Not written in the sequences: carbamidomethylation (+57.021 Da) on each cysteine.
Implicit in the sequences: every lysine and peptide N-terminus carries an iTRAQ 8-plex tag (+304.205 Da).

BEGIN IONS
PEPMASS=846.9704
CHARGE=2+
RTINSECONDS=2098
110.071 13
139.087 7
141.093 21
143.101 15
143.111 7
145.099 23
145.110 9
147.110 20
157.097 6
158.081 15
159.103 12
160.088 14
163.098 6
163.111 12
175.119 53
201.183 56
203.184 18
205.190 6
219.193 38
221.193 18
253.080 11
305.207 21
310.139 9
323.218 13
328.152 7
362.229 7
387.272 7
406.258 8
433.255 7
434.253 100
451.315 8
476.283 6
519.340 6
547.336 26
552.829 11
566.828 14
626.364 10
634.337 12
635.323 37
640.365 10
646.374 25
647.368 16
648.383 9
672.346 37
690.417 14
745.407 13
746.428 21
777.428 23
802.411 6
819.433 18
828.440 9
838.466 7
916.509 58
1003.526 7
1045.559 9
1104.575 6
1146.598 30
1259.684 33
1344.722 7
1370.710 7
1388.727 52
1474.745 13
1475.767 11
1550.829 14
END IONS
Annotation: 175.119 = y1, 310.139 = internal TEP-H2O, 328.152 = internal TEP, 406.258 = a1, 434.253 = b1, 476.283 = y4, 519.340 = a2, 547.336 = b2, 648.383 = b3, 690.417 = y6, 777.428 = b4, 838.466 = precursor-NH3++, 916.509 = y8, 1003.526 = b6, 1045.559 = y9, 1104.575 = b7, 1146.598 = y10, 1259.684 = y11
Matches: {"EITEPETITTVR": "99%"}
Modified residues: only the fixed ones | Elemental formula: C66[13C]7H125N18[15N]O26 | Precursor mass error: +0.8 ppm | Intensity explained: 36% | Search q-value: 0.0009 | Protein match: KASH domain-containing protein (C7M84_000350, A0A423TWS3) | Protein's organism: Penaeus vannamei | Observed mass: 1691.926 Da | Residues the ladder does not order: P5-E6, T9-V11

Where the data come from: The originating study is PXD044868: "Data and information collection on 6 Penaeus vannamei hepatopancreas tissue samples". Taxon: Penaeus vannamei. Conditions of this sample: material: hepatopancreas; treatment: white spot syndrome virus infection; time: 12 h post infection. Protein cleavage by trypsin. Instrument used: Q Exactive HF.